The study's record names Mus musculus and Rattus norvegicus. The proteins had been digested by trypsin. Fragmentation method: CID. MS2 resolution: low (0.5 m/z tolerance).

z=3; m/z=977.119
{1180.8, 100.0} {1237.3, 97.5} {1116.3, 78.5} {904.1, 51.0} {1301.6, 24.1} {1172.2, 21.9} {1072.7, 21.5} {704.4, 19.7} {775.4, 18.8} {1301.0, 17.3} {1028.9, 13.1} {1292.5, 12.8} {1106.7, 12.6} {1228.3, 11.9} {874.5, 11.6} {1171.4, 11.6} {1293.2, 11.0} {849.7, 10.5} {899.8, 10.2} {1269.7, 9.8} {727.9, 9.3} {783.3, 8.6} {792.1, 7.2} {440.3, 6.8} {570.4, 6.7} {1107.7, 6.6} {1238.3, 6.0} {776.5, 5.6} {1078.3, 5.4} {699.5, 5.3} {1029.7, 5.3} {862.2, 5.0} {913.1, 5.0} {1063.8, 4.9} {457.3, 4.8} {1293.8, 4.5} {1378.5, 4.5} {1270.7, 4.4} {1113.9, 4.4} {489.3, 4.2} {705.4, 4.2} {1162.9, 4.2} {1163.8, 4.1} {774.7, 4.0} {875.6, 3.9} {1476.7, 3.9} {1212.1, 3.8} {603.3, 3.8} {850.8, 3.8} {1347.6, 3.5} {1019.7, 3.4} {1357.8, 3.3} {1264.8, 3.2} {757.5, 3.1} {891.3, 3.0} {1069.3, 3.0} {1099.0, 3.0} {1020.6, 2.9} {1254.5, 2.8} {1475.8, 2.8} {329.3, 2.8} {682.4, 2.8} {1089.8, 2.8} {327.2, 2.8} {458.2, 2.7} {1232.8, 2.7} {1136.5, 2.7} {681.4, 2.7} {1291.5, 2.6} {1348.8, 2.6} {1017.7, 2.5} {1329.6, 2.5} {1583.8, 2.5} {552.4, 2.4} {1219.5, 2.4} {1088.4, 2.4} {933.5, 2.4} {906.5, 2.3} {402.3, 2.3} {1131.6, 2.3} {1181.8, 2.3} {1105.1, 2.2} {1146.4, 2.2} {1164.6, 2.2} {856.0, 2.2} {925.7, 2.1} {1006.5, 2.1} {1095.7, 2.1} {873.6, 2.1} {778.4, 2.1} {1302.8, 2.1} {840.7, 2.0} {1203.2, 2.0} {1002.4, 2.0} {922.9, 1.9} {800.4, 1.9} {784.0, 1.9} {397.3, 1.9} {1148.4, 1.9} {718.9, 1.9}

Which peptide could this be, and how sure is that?
SGALQIESSEETDQGKYECVATNSAGVR
Estimated confidence: 99%

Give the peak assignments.
329.3	b4
402.3	y4
440.3	b5-NH3
457.3	b5
489.3	y5
552.4	b6-H2O
570.4	b6
603.3	y6
681.4	b7-H2O
682.4	b7-NH3
704.4	y7
705.4	y7 13C
727.9	y14++
775.4	y8
776.5	y8 13C
783.3	y15-H2O++ or y15-NH3++
792.1	y15++
849.7	y16++
873.6	b9
874.5	y9
875.6	y9 13C
899.8	y17++ or y25-H2O+++
1028.9	y19++ or b19++
1072.7	y20++
1106.7	y11
1107.7	y11 13C
1116.3	y21++
1131.6	b11
1180.8	y22++
1228.3	y23-H2O++
1237.3	y23++
1269.7	y12
1270.7	y12 13C
1301.0	y24++
1329.6	b13-H2O
1347.6	b13
1357.8	y25++
1475.8	b14